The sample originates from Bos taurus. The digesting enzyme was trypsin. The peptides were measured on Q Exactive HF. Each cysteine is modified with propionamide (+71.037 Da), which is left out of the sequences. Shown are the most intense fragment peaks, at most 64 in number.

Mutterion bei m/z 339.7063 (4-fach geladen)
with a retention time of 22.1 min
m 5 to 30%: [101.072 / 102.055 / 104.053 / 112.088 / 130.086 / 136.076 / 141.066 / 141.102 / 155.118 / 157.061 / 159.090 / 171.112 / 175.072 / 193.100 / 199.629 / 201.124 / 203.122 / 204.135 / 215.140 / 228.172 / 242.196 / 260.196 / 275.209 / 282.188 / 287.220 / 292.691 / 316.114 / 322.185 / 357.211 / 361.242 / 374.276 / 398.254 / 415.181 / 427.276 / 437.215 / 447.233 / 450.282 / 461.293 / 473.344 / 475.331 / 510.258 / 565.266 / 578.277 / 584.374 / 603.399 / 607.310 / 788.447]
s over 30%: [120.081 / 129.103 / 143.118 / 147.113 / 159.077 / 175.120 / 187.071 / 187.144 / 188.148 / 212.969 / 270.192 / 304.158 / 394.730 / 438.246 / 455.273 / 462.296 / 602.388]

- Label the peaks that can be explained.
  - 101.072: immonium Q
- 102.055: immonium E
- 112.088: immonium R-NH3
- 129.103: y1-H2O
- 130.086: y1-NH3
- 147.113: y1
- 199.629: b3²⁺
- 242.196: a2
- 270.192: b2
- 275.209: y2
- 292.691: y5-H2O²⁺
- 316.114: GEE internal
- 357.211: y6-H2O²⁺
- 374.276: y3
- 394.730: y7²⁺
- 398.254: b3
- 415.181: GEEV internal
- 427.276: a4
- 438.246: b4-NH3
- 455.273: b4
- 473.344: y4
- 584.374: y5-H2O
- 602.388: y5
- 788.447: y7

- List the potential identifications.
  RLQGIGEEVVKK
Confidence: high